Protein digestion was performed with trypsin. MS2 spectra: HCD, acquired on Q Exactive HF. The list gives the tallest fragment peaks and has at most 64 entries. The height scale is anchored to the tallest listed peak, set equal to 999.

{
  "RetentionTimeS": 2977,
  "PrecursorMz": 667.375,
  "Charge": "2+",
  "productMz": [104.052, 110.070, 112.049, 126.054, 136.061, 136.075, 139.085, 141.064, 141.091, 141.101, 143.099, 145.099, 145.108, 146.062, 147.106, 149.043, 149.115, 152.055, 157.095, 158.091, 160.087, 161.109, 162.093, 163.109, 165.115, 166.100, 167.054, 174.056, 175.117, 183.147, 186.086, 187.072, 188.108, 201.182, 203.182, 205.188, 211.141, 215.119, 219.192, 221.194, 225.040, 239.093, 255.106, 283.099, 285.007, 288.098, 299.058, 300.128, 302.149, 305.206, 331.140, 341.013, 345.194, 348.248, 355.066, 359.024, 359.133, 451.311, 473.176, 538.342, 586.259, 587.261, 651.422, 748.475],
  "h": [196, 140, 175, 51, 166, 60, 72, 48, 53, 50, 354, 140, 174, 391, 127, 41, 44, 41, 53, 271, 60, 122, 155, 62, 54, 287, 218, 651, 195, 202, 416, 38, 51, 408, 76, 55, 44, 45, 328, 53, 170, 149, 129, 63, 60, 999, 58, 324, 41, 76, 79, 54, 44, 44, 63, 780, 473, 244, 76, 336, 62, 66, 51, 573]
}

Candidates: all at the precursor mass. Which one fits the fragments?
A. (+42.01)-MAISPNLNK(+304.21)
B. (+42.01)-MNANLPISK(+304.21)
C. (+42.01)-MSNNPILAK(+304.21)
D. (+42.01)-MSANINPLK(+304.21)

Best fit: B

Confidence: almost certain
Labelled peaks: 104.052 -> M immonium, 146.062 -> a1, 174.056 -> b1, 288.098 -> b2, 300.128 -> internal NAN, 305.206 -> intact tag, 331.140 -> a3, 359.133 -> b3, 451.311 -> y1, 473.176 -> b4, 538.342 -> y2, 586.259 -> b5, 651.422 -> y3, 748.475 -> y4